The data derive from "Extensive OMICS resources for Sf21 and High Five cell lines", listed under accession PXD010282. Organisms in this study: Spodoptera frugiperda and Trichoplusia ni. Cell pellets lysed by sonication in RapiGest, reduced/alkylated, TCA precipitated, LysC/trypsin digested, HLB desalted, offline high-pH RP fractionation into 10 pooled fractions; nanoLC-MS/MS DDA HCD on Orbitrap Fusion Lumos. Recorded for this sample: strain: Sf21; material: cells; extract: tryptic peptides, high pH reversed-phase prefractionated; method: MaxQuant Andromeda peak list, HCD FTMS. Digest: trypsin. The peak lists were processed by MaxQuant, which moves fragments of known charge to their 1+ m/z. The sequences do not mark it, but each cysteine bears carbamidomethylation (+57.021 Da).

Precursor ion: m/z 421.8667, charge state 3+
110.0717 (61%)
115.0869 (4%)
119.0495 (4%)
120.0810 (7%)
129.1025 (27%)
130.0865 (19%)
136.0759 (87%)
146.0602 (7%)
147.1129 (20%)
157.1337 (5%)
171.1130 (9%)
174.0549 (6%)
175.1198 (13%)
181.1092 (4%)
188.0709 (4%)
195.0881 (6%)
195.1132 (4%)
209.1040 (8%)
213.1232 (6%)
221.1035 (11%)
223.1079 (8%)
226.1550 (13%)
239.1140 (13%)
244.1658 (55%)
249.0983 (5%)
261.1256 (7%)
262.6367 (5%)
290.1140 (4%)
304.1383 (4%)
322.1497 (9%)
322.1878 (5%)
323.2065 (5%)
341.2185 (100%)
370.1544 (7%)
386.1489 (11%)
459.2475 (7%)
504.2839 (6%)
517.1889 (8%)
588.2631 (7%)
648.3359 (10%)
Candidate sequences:
1. MTHM(ox)VGSYPPK, probability 60%
2. M(ox)THMVGSYPPK, probability 35%
Localization is not certain.
Precursor neutral mass: 1262.578 Da
Fragment assignments, taking the likeliest candidate: 341.22 y3 | 136.08 Y immonium | 110.07 H immonium | 244.17 y2 | 129.10 y1-H2O | 147.11 y1 | 130.09 y1-NH3 | 239.11 int. TH | 226.16 y2-H2O | 221.10 int. TH-H2O | 386.15 int. THM(ox) | 648.34 y6 | 171.11 y3++ | 517.19 b4 | 261.13 int. YP | 370.15 b3 | 504.28 y4 | 323.21 y3-H2O | 195.11 int. PP